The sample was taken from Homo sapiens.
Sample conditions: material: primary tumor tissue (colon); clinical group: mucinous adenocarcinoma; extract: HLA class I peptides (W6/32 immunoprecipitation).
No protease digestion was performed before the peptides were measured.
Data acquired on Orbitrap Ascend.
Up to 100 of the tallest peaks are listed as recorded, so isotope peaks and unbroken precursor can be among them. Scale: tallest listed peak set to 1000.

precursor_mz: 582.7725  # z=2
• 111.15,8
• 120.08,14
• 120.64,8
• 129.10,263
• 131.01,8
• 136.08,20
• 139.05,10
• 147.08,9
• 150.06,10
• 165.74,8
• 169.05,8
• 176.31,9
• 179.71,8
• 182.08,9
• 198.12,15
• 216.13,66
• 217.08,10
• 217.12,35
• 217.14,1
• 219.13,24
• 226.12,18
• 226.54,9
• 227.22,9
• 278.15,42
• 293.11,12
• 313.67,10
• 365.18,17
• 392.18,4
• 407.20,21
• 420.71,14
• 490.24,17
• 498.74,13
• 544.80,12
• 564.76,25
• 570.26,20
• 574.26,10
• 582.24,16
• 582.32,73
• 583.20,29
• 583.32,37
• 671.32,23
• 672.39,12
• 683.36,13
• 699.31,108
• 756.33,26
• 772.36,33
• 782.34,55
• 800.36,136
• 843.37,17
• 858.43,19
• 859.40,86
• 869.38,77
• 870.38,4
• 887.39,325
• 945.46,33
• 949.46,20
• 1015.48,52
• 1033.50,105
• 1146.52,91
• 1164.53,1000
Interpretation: RSYYETSKM
Match probability: 99%
Also possible: nothing close
Calculated monoisotopic mass: 1163.5281 Da | Explained intensity: 64% | Bond coverage: 6 of 8 | From protein: Melanoma-associated antigen D2 (MAGED2, Q9UNF1) | Taxon: Homo sapiens | Order not shown by the fragments: R1-Y3
Annotation:
imm Y: 136.08
y1: 150.06
y2: 278.15
y3: 365.18
b3: 407.20
b4: 570.26
precursor-NH3^2: 574.26
a5: 671.32
b5: 699.31
a6: 772.36
b6-H2O: 782.34
b6: 800.36
a7: 859.40
b7-H2O: 869.38
b7-H2O 13C: 870.38
b7: 887.39
b8: 1015.48
precursor: 1164.53